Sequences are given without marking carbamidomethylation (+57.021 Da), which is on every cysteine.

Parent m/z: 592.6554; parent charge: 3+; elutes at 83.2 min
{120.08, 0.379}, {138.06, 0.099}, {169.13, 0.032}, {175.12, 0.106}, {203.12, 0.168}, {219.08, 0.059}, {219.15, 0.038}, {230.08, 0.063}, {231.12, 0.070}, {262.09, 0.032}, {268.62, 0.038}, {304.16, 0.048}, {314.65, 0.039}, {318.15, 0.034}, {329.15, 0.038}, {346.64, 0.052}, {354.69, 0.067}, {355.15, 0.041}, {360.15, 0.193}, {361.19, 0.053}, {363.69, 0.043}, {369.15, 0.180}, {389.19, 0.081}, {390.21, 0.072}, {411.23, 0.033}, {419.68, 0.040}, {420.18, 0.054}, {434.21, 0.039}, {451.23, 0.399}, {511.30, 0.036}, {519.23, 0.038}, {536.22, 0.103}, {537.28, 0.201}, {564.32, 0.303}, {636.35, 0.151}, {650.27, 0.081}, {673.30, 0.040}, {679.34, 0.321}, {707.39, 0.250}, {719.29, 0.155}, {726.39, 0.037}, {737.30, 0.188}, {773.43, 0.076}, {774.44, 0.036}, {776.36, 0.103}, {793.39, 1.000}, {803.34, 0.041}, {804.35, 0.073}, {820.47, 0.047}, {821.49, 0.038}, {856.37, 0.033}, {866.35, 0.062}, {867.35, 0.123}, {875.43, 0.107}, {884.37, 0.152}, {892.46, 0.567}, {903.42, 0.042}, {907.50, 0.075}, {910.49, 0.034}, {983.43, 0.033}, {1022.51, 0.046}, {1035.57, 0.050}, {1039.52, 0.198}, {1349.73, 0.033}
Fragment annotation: Imm-F = 120.08, y1 = 175.12, a2 = 203.12, b2 = 231.12, y3 = 390.21, y4 = 537.28, y5 = 636.35, y6 = 707.39, y14^2 = 773.43, y7 = 820.47, y8 = 907.50, y9 = 1035.57, y12 = 1349.73
Interpretation: MVPVSVQQSLAVFSQR, probability 99%
Mods: none | Molecular formula: C78H130N22O23S | Calculated mass: 1774.9400 Da | Intensity explained: 22% | Protein: Programmed cell death 6-interacting protein (Pdcd6ip, Q9WU78) | Species: Mus musculus | Order not shown by the fragments: M1-V2, P3-V4, S5-Q7, S14-Q15

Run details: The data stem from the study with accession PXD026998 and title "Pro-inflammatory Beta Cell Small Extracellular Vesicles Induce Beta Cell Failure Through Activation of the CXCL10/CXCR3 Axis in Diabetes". Sample: Mus musculus. The sample: strain: MIN6; material: small extracellular vesicles from beta cells. For digestion, trypsin was used. Recorded with HCD fragmentation (instrument: Orbitrap Fusion Lumos).